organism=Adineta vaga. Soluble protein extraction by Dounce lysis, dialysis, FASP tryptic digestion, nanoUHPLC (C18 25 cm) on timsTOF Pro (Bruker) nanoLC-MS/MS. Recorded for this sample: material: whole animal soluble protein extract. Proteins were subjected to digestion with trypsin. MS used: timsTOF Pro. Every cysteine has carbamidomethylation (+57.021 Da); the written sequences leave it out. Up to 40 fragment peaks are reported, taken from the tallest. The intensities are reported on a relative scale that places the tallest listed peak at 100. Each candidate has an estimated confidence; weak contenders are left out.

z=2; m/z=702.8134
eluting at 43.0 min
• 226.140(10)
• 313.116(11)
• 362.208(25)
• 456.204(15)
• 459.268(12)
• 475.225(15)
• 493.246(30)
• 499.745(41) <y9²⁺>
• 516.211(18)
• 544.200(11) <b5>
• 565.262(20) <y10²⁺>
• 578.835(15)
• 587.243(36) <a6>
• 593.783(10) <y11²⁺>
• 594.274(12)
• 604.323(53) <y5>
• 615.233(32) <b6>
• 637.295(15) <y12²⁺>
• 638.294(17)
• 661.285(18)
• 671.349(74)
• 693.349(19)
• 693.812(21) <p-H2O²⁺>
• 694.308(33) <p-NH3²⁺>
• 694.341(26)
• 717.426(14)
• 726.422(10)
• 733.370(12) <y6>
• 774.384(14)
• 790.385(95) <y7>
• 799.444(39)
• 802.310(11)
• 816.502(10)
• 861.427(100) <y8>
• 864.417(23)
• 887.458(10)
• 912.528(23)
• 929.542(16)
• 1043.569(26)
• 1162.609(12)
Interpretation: MSGMHAGEGLVCR
How sure: 0.99
Chemical formula: C55H93N19O18S3
Backbone bonds with an ion: 8 of 12
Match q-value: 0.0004
Protein match: Altered inheritance of mitochondria protein 24, mitochondrial (XAT740_LOCUS58021, A0A816FY83)
Protein positions: 197-209
Termini: one end was not made by the enzyme
Stretches of unproven order: G9-R13